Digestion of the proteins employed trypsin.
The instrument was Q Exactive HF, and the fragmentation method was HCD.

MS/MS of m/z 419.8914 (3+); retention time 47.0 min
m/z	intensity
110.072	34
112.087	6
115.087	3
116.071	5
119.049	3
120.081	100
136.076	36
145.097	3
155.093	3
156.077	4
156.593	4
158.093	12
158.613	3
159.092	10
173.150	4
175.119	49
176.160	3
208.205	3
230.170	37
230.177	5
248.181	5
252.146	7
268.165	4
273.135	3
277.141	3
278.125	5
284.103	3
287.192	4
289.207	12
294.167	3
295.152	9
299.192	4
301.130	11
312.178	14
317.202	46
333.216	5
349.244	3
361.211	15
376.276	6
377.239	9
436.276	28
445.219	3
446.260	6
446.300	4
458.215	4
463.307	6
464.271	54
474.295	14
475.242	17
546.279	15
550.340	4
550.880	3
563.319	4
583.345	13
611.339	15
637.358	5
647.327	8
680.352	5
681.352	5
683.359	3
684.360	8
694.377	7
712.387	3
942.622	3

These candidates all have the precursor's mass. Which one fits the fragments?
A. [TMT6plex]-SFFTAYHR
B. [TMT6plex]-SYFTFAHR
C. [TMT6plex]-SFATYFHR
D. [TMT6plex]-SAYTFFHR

A, i.e. [TMT6plex]-SFFTAYHR. Matched ions (b and y): 10 for A, 4 for B, 5 for C and 4 for D.

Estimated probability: 99%
Assigned peaks:
imm F: 120.081
b2: 464.271
y1: 175.119
b1: 317.202
intact tag: 230.170
imm Y: 136.076
imm H: 110.072
a2: 436.276
y3: 475.242
b3: 611.339
y4: 546.279
y2: 312.178
a3: 583.345
y1-NH3: 158.093
a1: 289.207
int(YH): 301.130
y2-NH3: 295.152
y5: 647.327
b4-H2O: 694.377
b2-H2O: 446.260
imm R-NH3: 112.087
y2++: 156.593
y3-NH3: 458.215
b4: 712.387
y2-H2O: 294.167
int(YH-CO): 273.135